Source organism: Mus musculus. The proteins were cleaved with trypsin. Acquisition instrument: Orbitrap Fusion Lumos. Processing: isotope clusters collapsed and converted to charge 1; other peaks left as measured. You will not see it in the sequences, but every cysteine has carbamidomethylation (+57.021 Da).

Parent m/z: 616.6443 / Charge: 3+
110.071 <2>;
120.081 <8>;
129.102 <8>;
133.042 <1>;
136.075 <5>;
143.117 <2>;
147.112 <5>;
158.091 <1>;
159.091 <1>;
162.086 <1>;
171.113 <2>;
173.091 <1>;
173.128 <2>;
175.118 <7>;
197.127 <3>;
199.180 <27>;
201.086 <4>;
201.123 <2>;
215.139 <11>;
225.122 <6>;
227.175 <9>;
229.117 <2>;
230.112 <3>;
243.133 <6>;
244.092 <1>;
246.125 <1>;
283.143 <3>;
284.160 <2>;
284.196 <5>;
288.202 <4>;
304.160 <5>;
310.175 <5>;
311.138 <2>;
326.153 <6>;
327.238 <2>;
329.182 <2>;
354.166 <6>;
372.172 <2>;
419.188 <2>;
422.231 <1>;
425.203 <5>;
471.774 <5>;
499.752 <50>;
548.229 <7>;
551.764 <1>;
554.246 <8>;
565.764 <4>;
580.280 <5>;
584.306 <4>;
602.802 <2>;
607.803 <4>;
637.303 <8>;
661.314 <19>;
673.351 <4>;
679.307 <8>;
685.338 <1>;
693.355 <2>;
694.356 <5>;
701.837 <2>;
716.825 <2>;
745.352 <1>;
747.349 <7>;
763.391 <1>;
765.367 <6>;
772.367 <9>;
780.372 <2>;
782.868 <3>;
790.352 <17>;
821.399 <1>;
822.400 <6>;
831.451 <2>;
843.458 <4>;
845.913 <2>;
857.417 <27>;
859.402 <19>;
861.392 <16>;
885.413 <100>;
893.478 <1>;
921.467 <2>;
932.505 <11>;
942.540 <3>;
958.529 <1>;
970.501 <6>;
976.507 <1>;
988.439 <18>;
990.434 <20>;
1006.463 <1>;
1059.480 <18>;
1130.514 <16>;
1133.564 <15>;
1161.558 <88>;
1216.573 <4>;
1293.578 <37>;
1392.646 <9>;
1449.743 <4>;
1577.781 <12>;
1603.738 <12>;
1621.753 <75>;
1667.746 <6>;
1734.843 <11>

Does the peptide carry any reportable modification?
None to report.

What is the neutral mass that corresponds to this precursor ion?
1846.911 Da, obtained as 3 × (m/z − 1.00728).

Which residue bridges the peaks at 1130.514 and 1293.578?
Gap: 163.064 | Match: tyrosine (Y) | Residue mass: 163.063

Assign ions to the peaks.
m/z 175.118: y(1)
m/z 685.338: y(7)
m/z 772.367: y(8)
m/z 859.402: y(9)
m/z 988.439: y(10)
m/z 1059.480: y(11)
m/z 1130.514: y(12)
m/z 565.764: y(12) 2+
m/z 1293.578: y(13)
m/z 1392.646: y(14)
m/z 747.349: y(15) 2+
m/z 782.868: y(16) 2+
m/z 1621.753: y(17)
m/z 1734.843: y(18)
m/z 227.175: b(2)
m/z 284.196: b(3)
m/z 158.091: y(1)-NH3
m/z 1603.738: y(17)-H2O
m/z 199.180: a(2)
m/z 230.112: internal GAT
m/z 329.182: internal GATV
m/z 110.071: immonium H
m/z 136.075: immonium Y

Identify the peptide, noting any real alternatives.
LLGATVYAAESSSGAHSAR (very high)

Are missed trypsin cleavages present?
None were missed.

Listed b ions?
b2 and b3.

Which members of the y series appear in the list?
y1, y7, y8, y9, y10, y11, y12, y13, y14, y15, y16, y17 and y18.

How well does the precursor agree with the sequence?
The error is -3.4 ppm relative to the theoretical m/z of 616.6464.